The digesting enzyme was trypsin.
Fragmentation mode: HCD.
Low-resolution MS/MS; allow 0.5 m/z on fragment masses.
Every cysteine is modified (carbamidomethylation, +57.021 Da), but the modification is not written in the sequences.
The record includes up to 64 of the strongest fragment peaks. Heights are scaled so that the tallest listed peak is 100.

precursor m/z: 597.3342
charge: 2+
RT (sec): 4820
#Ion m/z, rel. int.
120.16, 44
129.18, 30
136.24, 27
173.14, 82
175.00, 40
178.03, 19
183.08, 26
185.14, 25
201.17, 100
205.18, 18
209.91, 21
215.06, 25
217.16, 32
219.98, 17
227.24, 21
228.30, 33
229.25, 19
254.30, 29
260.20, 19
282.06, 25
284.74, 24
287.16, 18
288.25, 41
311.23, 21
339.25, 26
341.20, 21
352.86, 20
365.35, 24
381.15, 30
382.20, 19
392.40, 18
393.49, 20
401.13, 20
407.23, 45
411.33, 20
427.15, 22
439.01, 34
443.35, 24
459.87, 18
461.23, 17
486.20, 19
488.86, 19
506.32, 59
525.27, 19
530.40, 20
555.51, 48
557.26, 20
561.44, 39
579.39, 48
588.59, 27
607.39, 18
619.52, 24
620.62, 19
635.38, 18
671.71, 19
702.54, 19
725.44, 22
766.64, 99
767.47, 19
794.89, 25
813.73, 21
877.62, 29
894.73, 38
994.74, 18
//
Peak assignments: 201.17 b2, 766.64 y6, 173.14 a2, 506.32 y4, 407.23 y3, 120.16 immonium F, 894.73 y7, 129.18 y1-H2O, 588.59 prec-H2O^2, 183.08 b2-H2O, 619.52 y5, 557.26 b5-H2O, 411.33 b4-NH3, 260.20 y2, 767.47 y6 isotope
Interpretation: EAVQFLVM[+15.9949]IK, 0.99
Modified residues: oxidation on M8 | Formula: C55H92N12O15S | Precursor mass error: +1.1 ppm | Explained intensity: 35% | Bond coverage: 7 of 9 | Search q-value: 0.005 | Residues whose order the peaks leave open: E1-A2, I9-K10